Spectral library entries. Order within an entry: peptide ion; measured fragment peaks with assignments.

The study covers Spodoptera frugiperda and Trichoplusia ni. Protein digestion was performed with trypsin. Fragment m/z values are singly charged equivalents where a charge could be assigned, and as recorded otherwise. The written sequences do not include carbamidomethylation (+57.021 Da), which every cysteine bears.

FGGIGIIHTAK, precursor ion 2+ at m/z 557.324
{110.0714, 27%} Imm-H
{120.0808, 100%} Imm-F
{127.0866, 6%}
{129.1022, 33%} y1-H2O
{130.0862, 16%} y1-NH3
{131.0814, 8%}
{136.0755, 19%}
{141.1020, 8%}
{143.1177, 24%}
{147.1126, 32%} y1
{150.0580, 18%}
{158.0921, 5%}
{159.0763, 15%}
{169.0970, 8%}
{171.1130, 4%}
{173.1284, 7%}
{175.1188, 25%}
{177.1018, 12%} a2
{183.0551, 5%}
{183.1127, 4%}
{185.1284, 5%}
{185.1646, 5%}
{186.1234, 34%}
{200.1391, 12%} y2-H2O
{201.1230, 4%} y2-NH3
{205.0968, 24%} b2
{213.1229, 16%}
{214.1180, 6%}
{218.1498, 7%} y2
{221.1279, 33%}
{228.1342, 5%} GGI internal
{239.1136, 8%}
{246.1808, 22%}
{249.1228, 17%}
{249.1599, 5%}
{262.1182, 39%} b3
{270.1443, 11%}
{271.1728, 8%}
{284.1960, 10%} IGI internal
{312.1911, 51%}
{318.1435, 15%}
{319.1967, 10%} y3
{333.1765, 13%}
{336.1548, 4%}
{337.1506, 6%}
{345.2504, 6%}
{347.2070, 11%}
{389.1812, 4%}
{404.2274, 4%}
{421.2561, 5%} GIIH internal
{438.2454, 9%} y4-H2O
{448.2012, 6%}
{456.2539, 15%} y4
{468.2916, 5%}
{487.2298, 4%}
{522.3032, 7%}
{569.3400, 11%} y5
{721.4342, 7%} y7-H2O
{739.4450, 27%} y7
{751.3654, 6%}
{867.3887, 4%}
{898.4375, 7%}
{909.5512, 4%} y9
{966.5755, 7%} y10
Match probability: 99%

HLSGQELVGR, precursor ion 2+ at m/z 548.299
{120.0813, 4%}
{138.0666, 2%}
{173.1287, 5%} LS-CO internal
{175.0873, 2%}
{175.1193, 3%} y1
{178.1341, 1%}
{190.0854, 1%}
{201.1233, 2%} LS internal
{206.1287, 1%}
{223.1556, 29%} a2
{232.1407, 2%} y2
{235.1080, 22%}
{251.1506, 32%} b2
{263.1029, 4%}
{290.1611, 3%}
{303.1779, 14%}
{331.2094, 1%} y3
{338.1830, 2%} b3
{346.1401, 4%}
{364.1508, 2%}
{405.6804, 2%}
{417.2107, 1%}
{444.2944, 3%} y4
{514.7145, 1%}
{515.2422, 1%}
{573.3377, 1%} y5
{652.3040, 2%} b6
{673.2920, 4%}
{737.2858, 5%}
{758.4175, 12%} y7
{765.3915, 1%} b7
{810.3539, 4%}
{813.2905, 1%}
{827.4338, 4%} y8-H2O
{845.4487, 100%} y8
{874.3506, 7%}
{877.2727, 1%}
{940.5270, 1%} y9-H2O
{957.3879, 2%}
{958.5344, 39%} y9
{968.5197, 1%}
{1051.4543, 4%}
{1077.5792, 11%}
{1095.5920, 54%} p
{1115.4543, 11%}
{1179.4480, 8%}
{1214.5244, 4%}
{1251.5745, 2%}
{1278.5198, 2%}
{1315.5691, 6%}
{1379.5592, 4%}
Match probability: 99%

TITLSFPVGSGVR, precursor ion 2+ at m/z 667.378
{120.0808, 2%} Imm-F
{167.0558, 2%}
{175.1190, 3%} y1
{187.1443, 61%} a2
{197.1289, 2%} b2-H2O
{201.1231, 2%} LS internal
{207.1133, 2%}
{215.1393, 29%} b2
{225.0426, 3%}
{239.0957, 4%}
{272.1612, 2%}
{284.1610, 6%} TLS-H2O internal
{285.0101, 2%}
{298.1762, 18%} b3-H2O
{299.0622, 2%}
{302.1714, 4%} TLS internal
{316.1870, 15%} b3
{318.1469, 2%}
{355.0713, 7%}
{359.0285, 27%}
{367.1990, 2%}
{383.2657, 2%}
{385.2084, 3%}
{403.2341, 2%}
{409.7320, 2%} y8^2
{411.2617, 5%} b4-H2O
{429.0901, 6%}
{431.2286, 4%} SFPV internal
{475.2636, 5%} y5
{480.2852, 2%}
{498.2941, 3%} b5-H2O
{514.2671, 5%}
{532.2803, 3%}
{574.3336, 3%} y6
{627.3529, 2%}
{654.3579, 4%} y7-NH3
{671.3841, 100%} y7
{818.4534, 41%} y8
{887.4744, 4%} y9-H2O
{905.4853, 88%} y9
{1000.5517, 2%} y10-H2O
{1018.5683, 31%} y10
{1075.5880, 2%}
{1101.5903, 3%}
{1119.6169, 82%} y11
Match probability: 99%

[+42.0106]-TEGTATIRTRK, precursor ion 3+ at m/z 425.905
{126.0546, 7%}
{129.0657, 3%}
{129.1018, 5%} y1-H2O
{136.0759, 5%}
{144.0657, 9%} b1
{155.0434, 4%}
{157.1334, 24%}
{157.1474, 4%}
{178.3174, 3%}
{185.1657, 32%}
{204.1329, 7%}
{213.1601, 8%}
{255.0971, 5%} b2-H2O
{313.1878, 7%}
{366.2139, 5%}
{387.7486, 10%} y6^2
{416.2135, 17%}
{423.2704, 15%} y7^2
{423.7773, 6%}
{429.7546, 4%}
{473.7966, 9%} y8^2
{474.2366, 6%}
{493.7793, 25%}
{502.3041, 81%} y9^2
{538.2404, 22%}
{538.7524, 15%}
{575.2842, 8%}
{639.2870, 17%}
{704.0296, 6%}
{875.5077, 45%}
{1004.5643, 73%}
{1114.6283, 36%} y10-H2O
{1132.6410, 100%} y10
Match probability: 99%

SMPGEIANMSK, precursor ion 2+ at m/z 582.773
{120.0812, 2%}
{129.1026, 2%} y1-H2O
{130.0865, 2%} y1-NH3
{141.1023, 2%}
{143.0818, 14%}
{147.1131, 5%} y1
{155.0820, 4%} PG internal
{155.1181, 5%}
{183.1131, 6%}
{191.0852, 14%} a2
{200.1397, 46%}
{216.1353, 1%} y2-H2O
{219.0798, 3%} b2
{228.1348, 8%}
{234.1455, 4%} y2
{248.1615, 1%}
{256.1301, 1%}
{284.1245, 9%} PGE internal
{289.0854, 2%}
{294.1820, 7%}
{315.1660, 2%}
{349.2083, 8%}
{365.1859, 1%} y3
{369.2179, 2%}
{372.2244, 12%}
{397.2093, 4%} PGEI internal
{409.2087, 2%}
{456.2118, 2%}
{462.2928, 1%}
{463.2941, 2%}
{468.2467, 2%} PGEIA internal
{479.2289, 4%} y4
{496.2556, 1%}
{530.2975, 2%}
{550.2672, 11%} y5
{563.3441, 5%}
{565.2567, 2%}
{569.2951, 1%}
{570.3005, 2%}
{637.3260, 1%}
{663.3514, 11%} y6
{713.3315, 2%}
{733.4490, 2%}
{734.4487, 5%}
{774.3868, 1%} y7-H2O
{792.3940, 9%} y7
{800.3574, 1%} b8
{831.4209, 2%}
{848.4761, 3%}
{849.4154, 31%} y8
{918.5034, 4%}
{919.4948, 2%}
{928.4550, 5%} y9-H2O
{935.5083, 11%}
{936.5085, 63%}
{946.4678, 100%} y9
{1059.5795, 5%}
Match probability: 99%

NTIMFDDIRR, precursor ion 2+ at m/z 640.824
{175.1194, 8%} y1
{178.2361, 1%}
{188.1025, 3%} a2
{198.0870, 3%} b2-H2O
{216.0981, 8%} b2
{311.1714, 4%} b3-H2O
{329.1827, 4%} b3
{444.3049, 4%} y3
{509.1707, 1%} MFDD internal
{559.3339, 4%} y4
{631.8228, 4%} p-H2O^2
{657.3350, 1%} y5-NH3
{803.4088, 1%} y6-H2O
{804.4054, 4%} y6-NH3
{821.4238, 3%} y6
{934.4633, 2%} y7-H2O
{935.4462, 9%} y7-NH3
{952.4814, 5%} y7
{1048.5220, 2%} y8-NH3
{1065.5433, 2%}
{1065.5509, 4%} y8
{1106.5244, 3%} b9
{1124.5421, 2%}
{1166.5967, 3%} y9
{1263.6199, 15%}
{1280.6417, 100%} p
Match probability: 99%